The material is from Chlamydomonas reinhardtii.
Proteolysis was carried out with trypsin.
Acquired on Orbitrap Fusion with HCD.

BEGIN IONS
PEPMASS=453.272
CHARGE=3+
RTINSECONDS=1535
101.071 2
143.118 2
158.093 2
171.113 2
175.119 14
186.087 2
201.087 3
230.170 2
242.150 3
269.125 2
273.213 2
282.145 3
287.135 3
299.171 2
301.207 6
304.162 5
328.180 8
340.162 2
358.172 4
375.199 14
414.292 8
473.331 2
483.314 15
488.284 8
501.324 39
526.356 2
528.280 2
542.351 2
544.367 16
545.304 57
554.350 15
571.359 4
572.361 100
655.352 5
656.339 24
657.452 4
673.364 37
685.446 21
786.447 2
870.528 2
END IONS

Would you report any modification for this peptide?
The answer is yes: a TMT 6/10/11-plex tag on the N-terminus.

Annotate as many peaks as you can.
175.119: y1 | 304.162: y2 | 375.199: y3 | 488.284: y4 | 545.304: y5 | 673.364: y6 | 786.447: y7 | 301.207: b1 | 414.292: b2 | 501.324: b3 | 572.361: b4 | 685.446: b5 | 870.528: b7 | 158.093: y1-NH3 | 287.135: y2-NH3 | 358.172: y3-NH3 | 528.280: y5-NH3 | 655.352: y6-H2O | 656.339: y6-NH3 | 328.180: y6-H2O²⁺ | 483.314: b3-H2O | 554.350: b4-H2O | 273.213: a1 | 473.331: a3 | 544.367: a4 | 657.452: a5 | 143.118: internal GL-CO | 171.113: internal GL | 186.087: internal QG | 201.087: internal AE | 242.150: internal IQ | 299.171: internal IQG | 101.071: Q immonium | 230.170: whole tag

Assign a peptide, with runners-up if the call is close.
[TMT6plex]-ALSAIQGLAER
Confidence: 0.99

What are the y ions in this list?
y1, y2, y3, y4, y5, y6 and y7.